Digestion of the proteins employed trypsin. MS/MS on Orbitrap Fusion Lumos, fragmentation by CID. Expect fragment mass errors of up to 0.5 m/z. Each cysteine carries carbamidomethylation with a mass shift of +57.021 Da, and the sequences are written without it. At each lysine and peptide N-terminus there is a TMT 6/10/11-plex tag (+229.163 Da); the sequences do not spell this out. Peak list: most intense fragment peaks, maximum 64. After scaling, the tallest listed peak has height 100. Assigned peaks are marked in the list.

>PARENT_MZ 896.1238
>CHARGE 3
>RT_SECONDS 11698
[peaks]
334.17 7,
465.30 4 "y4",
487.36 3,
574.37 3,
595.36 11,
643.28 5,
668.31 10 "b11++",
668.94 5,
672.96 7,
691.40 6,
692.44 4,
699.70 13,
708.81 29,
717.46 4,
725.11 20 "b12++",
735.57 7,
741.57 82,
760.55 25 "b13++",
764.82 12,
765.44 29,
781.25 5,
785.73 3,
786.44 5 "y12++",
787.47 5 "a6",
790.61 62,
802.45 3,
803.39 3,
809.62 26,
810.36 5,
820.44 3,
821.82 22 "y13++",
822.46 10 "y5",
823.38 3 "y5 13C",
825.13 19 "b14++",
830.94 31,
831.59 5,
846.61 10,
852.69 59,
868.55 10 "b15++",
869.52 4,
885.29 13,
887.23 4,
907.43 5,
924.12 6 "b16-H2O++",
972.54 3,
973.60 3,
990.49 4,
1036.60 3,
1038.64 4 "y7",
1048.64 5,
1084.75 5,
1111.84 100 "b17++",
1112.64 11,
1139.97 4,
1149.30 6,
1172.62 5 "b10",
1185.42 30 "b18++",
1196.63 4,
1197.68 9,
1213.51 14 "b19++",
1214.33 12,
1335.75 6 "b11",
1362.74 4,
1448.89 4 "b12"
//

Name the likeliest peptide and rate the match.
TGLEQGNDAGYLAESEKFGEL
Estimated probability: 0.99
Lower-ranked matches: -

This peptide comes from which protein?
Trifunctional enzyme subunit alpha, mitochondrial (Hadha, Q64428), residues 310 to 330.

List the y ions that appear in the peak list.
y4, y5, y7, y12 and y13.

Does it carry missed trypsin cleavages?
Missed cleavages: 1; C-terminal to K17.

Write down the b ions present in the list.
b10, b11, b12, b13, b14, b15, b17, b18 and b19.